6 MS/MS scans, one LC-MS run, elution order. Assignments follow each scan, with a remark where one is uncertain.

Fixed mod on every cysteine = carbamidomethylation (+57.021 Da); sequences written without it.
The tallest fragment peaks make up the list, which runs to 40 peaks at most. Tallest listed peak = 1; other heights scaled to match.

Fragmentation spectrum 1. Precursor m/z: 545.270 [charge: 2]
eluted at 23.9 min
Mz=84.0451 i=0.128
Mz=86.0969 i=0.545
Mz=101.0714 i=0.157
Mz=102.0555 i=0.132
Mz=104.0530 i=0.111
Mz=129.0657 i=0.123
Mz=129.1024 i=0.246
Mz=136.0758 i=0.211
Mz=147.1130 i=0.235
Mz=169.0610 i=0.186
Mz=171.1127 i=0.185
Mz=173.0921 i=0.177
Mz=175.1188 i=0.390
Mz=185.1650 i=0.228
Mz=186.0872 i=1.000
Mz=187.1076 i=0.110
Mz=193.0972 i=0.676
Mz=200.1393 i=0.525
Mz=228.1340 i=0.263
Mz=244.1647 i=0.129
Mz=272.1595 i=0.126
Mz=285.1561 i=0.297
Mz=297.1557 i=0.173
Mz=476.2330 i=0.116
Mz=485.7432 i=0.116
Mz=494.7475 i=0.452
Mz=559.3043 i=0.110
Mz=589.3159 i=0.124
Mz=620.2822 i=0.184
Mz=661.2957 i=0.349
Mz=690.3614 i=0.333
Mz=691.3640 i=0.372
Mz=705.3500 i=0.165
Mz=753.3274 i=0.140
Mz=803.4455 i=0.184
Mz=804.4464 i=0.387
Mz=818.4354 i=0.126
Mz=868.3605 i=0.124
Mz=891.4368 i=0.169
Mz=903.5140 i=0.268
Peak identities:
y1: 175.1188
y5: 620.2822
y8: 891.4368
y9^2+: 494.7475
y9-H2O^2+: 485.7432
a2: 171.1127
a3: 228.1340
int. GTI: 272.1595
immonium L/I: 86.0969
Suggested sequence: TPGTICGLDR
Confidence: fairly high, 90%

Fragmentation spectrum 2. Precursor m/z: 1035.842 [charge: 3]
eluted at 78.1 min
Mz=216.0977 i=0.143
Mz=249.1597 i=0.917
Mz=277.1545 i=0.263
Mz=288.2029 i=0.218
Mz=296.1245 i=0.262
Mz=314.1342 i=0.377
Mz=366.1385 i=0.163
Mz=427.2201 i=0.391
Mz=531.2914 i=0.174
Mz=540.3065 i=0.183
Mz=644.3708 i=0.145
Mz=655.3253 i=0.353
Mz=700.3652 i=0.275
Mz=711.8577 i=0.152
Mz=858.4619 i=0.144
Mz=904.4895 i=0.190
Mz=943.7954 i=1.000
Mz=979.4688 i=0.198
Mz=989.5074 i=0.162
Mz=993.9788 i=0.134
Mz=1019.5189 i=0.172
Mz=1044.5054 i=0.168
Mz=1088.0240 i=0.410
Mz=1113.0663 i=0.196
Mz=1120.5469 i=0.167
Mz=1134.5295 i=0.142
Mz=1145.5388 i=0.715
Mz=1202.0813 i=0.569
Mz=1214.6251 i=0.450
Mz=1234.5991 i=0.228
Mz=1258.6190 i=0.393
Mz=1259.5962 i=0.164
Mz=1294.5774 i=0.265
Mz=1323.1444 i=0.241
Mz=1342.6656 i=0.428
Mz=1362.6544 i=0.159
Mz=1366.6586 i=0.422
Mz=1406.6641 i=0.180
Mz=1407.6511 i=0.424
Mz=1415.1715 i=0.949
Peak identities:
y2: 288.2029
y8: 904.4895
y9: 1019.5189
y10: 1134.5295
y11: 1294.5774
y12: 1407.6511
y17^2+: 993.9788
y18^2+: 1044.5054
y19^2+: 1088.0240
y20^2+: 1145.5388
y21^2+: 1202.0813
y23^2+: 1323.1444
y24^2+: 1366.6586
y25^2+: 1415.1715
y25^3+: 943.7954
b2: 277.1545
b22^2+: 1258.6190
y25-NH3^2+: 1406.6641
b11-H2O: 1214.6251
a2: 249.1597
int. NT: 216.0977
int. PSE-H2O: 296.1245
int. PSE: 314.1342
int. LPSE: 427.2201
int. PSELL: 540.3065
Suggested sequence: YLPSELLDSTLTDHILCDDNSLSNTLR
Confidence: high, 99%

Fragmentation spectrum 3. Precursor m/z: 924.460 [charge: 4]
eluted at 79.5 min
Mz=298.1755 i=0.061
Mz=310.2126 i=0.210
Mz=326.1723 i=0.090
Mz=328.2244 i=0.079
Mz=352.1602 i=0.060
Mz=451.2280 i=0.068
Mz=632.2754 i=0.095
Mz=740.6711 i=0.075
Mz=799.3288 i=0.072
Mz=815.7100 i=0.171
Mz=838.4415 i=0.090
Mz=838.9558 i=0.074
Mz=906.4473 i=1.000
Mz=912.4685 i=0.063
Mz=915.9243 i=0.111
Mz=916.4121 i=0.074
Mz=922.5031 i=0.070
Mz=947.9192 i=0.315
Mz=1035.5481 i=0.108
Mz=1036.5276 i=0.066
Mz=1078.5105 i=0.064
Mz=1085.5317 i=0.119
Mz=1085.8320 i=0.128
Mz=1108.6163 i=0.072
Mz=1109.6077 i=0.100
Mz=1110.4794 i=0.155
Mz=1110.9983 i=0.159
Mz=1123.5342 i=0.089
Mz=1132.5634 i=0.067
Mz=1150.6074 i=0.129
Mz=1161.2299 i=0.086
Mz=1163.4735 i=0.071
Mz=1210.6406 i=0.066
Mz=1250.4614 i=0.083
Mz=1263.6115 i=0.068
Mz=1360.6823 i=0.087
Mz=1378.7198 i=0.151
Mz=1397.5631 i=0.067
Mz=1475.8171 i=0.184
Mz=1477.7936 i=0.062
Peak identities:
y11: 1163.4735
y13: 1397.5631
y15^2+: 799.3288
y18^2+: 947.9192
y18^3+: 632.2754
y21^2+: 1110.4794
y21^3+: 740.6711
b3: 328.2244
b13: 1475.8171
b3-H2O: 310.2126
int. LPS: 298.1755
int. PDL: 326.1723
Suggested sequence: LTLLSTIRPDFFAPDLPSIAEFSSGETM(+15.99)GHSADR
Confidence: low, 60%

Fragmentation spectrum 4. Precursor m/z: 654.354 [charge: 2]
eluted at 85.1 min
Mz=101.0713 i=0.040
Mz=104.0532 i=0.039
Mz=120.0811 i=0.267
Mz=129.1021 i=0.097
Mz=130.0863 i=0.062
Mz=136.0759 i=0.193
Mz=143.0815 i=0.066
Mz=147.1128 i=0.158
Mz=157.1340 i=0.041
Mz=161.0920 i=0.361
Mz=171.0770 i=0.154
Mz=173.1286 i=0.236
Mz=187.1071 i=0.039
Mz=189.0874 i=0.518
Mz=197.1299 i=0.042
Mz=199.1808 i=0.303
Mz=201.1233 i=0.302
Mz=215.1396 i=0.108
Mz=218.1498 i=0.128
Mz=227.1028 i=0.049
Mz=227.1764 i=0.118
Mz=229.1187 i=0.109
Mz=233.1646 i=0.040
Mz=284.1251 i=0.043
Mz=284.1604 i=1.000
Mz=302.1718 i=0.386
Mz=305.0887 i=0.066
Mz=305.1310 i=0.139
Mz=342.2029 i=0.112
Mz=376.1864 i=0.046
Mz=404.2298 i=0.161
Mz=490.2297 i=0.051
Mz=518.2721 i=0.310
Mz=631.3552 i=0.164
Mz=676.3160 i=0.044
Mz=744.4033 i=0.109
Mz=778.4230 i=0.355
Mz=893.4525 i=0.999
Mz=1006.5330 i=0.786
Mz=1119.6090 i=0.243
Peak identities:
y1: 147.1128
y2: 218.1498
y3: 404.2298
y4: 518.2721
y5: 631.3552
y6: 778.4230
y7: 893.4525
y8: 1006.5330
y9: 1119.6090
b2: 189.0874
b3: 302.1718
y1-H2O: 129.1021
y1-NH3: 130.0863
y2-NH3: 201.1233
b2-H2O: 171.0770
b3-H2O: 284.1604
a2: 161.0920
int. LL-CO: 199.1808
int. LL: 227.1764
int. LD: 229.1187
int. LLD: 342.2029
int. LDF: 376.1864
int. DFLN: 490.2297
immonium F: 120.0811
Suggested sequence: TSLLDFLNWAK
Confidence: high, 99%

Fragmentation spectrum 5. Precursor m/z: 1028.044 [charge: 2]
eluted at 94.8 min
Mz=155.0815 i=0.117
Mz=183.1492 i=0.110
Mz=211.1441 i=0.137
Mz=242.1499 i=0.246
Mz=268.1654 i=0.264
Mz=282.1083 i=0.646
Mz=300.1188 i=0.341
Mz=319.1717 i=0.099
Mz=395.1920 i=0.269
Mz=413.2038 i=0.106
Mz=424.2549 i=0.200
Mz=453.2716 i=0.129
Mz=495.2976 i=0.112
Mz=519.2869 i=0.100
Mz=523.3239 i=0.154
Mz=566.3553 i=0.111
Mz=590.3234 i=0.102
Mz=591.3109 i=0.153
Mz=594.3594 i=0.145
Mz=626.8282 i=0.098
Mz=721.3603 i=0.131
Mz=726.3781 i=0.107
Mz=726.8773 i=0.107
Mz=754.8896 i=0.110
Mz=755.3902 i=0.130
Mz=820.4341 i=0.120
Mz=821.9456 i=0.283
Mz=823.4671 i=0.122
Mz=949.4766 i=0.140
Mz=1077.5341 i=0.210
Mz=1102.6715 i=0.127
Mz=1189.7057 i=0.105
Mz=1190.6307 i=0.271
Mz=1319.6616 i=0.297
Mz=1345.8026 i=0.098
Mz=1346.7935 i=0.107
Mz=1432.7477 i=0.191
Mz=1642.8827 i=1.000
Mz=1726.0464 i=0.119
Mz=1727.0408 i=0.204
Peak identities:
y3: 319.1717
y5: 519.2869
y6: 590.3234
y7: 721.3603
y8: 820.4341
y9: 949.4766
y10: 1077.5341
y12: 1319.6616
y13: 1432.7477
y15: 1642.8827
y15^2+: 821.9456
b3: 300.1188
b4: 413.2038
b3-H2O: 282.1083
b4-H2O: 395.1920
int. LP-CO: 183.1492
int. LP: 211.1441
int. LQ: 242.1499
int. PLLE: 453.2716
int. PLLEL: 566.3553
Suggested sequence: DPSLPLLELQEVMASISGR
Confidence: high, 99%

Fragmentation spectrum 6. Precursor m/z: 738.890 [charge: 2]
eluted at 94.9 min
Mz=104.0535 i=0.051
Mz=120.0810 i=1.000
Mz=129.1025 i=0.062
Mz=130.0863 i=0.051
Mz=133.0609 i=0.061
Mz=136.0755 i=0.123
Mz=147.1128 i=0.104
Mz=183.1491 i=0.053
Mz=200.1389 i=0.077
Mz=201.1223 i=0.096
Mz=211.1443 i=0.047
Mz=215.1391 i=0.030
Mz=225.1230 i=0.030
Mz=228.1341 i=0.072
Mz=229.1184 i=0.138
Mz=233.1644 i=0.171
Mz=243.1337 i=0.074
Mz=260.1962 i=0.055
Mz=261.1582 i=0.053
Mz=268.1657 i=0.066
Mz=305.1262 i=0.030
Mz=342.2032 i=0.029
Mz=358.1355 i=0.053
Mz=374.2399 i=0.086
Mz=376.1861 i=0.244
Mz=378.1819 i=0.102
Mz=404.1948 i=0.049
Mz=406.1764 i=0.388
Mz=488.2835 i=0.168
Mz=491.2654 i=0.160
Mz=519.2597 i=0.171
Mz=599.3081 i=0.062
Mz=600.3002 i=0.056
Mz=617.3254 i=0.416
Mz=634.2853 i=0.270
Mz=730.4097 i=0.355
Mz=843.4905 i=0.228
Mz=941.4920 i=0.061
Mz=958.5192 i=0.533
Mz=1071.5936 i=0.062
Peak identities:
y1: 147.1128
y2: 260.1962
y3: 374.2399
y4: 488.2835
y5: 617.3254
y6: 730.4097
y7: 843.4905
y8: 958.5192
b3: 406.1764
b4: 519.2597
b5: 634.2853
y1-H2O: 129.1025
y1-NH3: 130.0863
y5-NH3: 600.3002
y8-NH3: 941.4920
a3: 378.1819
a4: 491.2654
int. NL-CO: 200.1389
int. ID-CO: 201.1223
int. IE-CO: 215.1391
int. IE-H2O: 225.1230
int. NL: 228.1341
int. ID: 229.1184
int. FI-CO: 233.1644
int. IE: 243.1337
int. FI: 261.1582
int. IDL: 342.2032
int. ENN: 358.1355
int. FID: 376.1861
immonium F: 120.0810
Suggested sequence: (-17.03)-QFFIDLIENNLK
Confidence: high, 99%

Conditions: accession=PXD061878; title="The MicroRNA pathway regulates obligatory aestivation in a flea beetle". Organism: Psylliodes chrysocephalus. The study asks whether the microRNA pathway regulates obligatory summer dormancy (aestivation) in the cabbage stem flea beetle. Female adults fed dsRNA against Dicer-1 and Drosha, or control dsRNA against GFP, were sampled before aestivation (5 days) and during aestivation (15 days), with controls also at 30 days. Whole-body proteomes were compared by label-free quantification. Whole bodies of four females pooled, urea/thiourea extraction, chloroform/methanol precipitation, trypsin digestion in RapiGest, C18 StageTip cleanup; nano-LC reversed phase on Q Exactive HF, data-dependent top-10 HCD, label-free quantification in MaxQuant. Sample details: material: whole body, adult females (pool of 4). Digestion enzyme: trypsin. Peptide fragmentation: HCD.